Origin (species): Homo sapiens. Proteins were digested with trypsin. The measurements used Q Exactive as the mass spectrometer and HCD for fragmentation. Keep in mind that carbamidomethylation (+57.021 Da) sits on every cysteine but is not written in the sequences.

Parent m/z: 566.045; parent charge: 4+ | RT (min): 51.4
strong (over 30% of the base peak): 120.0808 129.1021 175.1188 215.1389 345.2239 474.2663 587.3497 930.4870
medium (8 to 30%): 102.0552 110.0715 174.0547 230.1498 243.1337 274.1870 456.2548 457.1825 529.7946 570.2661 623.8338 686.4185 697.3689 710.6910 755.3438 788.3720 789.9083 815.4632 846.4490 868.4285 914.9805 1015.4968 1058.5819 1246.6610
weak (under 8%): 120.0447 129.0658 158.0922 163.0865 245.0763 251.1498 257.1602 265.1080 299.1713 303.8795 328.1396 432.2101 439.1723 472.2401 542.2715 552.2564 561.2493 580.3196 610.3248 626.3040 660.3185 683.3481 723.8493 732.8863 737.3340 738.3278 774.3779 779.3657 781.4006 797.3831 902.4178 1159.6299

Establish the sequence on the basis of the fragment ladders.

Precursor (4+) at m/z 566.045: neutral mass 2260.151 Da.

Starting from water plus a proton (19.018), the y series reads from the C-terminus:
y1 175.1188: +156.1010 = R
y2 274.1870: +99.0682 = V
y3 345.2239: +71.0369 = A
y4 474.2663: +129.0424 = E
y5 587.3497: +113.0834 = L/I
y6 686.4185: +99.0688 = V
y7 815.4632: +129.0447 = E
y8 930.4870: +115.0238 = D
y9 1058.5819: +128.0949 = K
y10 1159.6299: +101.0480 = T
y11 1246.6610: +87.0311 = S
MH+ exceeds the last y ion by 1014.50, corresponding to an unresolved gap

b ladder, starting at 1.007 for a proton, read from the N-terminus:
b2 243.1337: +242.1264 = possibly E + L/I, or K + N (order not shown)
b? 570.2661: +327.1324 = an unresolved gap
b? 683.3481: +113.0820 = L/I
b? 868.4285: +185.0804 = possibly A + N, or G + Q (order not shown)
b? 1015.4968: +147.0683 = F

Together the steps give [gap 242.1264][gap 327.1324]L[gap 185.0804]FSTKDEVLEAVR, with each open stretch written as its mass. Read L as L or I.

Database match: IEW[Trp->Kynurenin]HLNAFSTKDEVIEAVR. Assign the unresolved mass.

IE weighs 242.127, for the gap of 242.1264.
W[Trp->Kynurenin]H weighs 327.133, for the gap of 327.1324.
NA weighs 185.080, for the gap of 185.0804.
Whole peptide: calculated 2260.149 Da, measured 2260.151.

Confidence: 90%
Assigned peaks: immonium E at 102.0552; immonium H at 110.0715; immonium F at 120.0808; y1-NH3 at 158.0922; y1 at 175.1188; a2 at 215.1389; internal-TK at 230.1498; b2 at 243.1337; internal-DE at 245.0763; internal-HL at 251.1498; y2-NH3 at 257.1602; y2 at 274.1870; internal-LNA at 299.1713; internal-W[Trp->Kynurenin]H at 328.1396; y3 at 345.2239; internal-STKD at 432.2101; internal-EW[Trp->Kynurenin]H-H2O at 439.1723; y4-H2O at 456.2548; internal-EW[Trp->Kynurenin]H at 457.1825; internal-KDEV at 472.2401; y4 at 474.2663; y9²⁺ at 529.7946; a4 at 542.2715; b4-H2O at 552.2564; b4 at 570.2661; y10²⁺ at 580.3196; y5 at 587.3497; y16³⁺ at 610.3248; y11²⁺ at 623.8338; b5 at 683.3481; y6 at 686.4185; y12²⁺ at 697.3689; b12²⁺ at 723.8493; y13²⁺ at 732.8863; b13-H2O²⁺ at 779.3657; y14-NH3²⁺ at 781.4006; b13²⁺ at 788.3720; y14²⁺ at 789.9083; y7 at 815.4632; y15²⁺ at 846.4490; b7 at 868.4285; y16²⁺ at 914.9805; y8 at 930.4870; b8 at 1015.4968; y9 at 1058.5819; y10 at 1159.6299; y11 at 1246.6610